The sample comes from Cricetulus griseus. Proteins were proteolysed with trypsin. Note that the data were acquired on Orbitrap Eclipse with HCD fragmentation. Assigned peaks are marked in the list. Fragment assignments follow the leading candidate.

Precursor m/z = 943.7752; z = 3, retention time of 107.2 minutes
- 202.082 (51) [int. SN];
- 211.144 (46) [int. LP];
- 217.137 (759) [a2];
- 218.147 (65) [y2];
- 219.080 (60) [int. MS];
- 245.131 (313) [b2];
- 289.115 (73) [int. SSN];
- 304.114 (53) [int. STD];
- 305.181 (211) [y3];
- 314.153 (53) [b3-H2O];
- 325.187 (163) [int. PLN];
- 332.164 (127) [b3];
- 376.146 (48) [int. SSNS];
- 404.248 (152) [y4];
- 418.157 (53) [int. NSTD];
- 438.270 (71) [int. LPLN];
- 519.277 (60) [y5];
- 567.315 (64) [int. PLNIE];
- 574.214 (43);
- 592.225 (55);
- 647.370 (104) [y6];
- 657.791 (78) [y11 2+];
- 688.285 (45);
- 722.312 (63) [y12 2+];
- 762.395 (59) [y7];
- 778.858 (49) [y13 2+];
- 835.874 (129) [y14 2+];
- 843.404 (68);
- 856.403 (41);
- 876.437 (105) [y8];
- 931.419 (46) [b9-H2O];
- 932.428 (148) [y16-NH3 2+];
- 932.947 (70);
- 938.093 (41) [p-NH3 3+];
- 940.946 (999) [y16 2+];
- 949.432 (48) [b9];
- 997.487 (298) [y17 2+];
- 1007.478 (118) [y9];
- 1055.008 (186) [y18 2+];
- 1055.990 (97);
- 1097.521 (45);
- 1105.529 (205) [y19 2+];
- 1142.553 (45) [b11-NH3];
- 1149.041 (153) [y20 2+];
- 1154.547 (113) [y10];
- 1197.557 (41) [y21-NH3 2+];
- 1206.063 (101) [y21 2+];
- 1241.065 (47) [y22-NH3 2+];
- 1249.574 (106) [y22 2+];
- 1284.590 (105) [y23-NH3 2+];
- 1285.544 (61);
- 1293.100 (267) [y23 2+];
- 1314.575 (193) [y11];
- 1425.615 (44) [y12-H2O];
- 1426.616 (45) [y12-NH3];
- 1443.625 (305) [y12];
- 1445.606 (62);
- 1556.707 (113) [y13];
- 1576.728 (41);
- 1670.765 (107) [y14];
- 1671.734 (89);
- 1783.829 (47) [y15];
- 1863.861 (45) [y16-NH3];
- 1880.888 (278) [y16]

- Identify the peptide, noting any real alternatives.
  LMSSNSTDLPLNIEC(cam)FMNDKDVSAK 99%

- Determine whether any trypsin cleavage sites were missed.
  Cleavage was missed after K20, for a total of 1.

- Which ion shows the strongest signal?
  Peak m/z 940.946 -> y16 2+: the last 16 residues (PLNIECFMNDKDVSAK), charge 2+.

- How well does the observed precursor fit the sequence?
  Compared with the calculated m/z (943.7750), the error amounts to +0.2 ppm.

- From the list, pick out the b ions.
  b2, b3 and b9.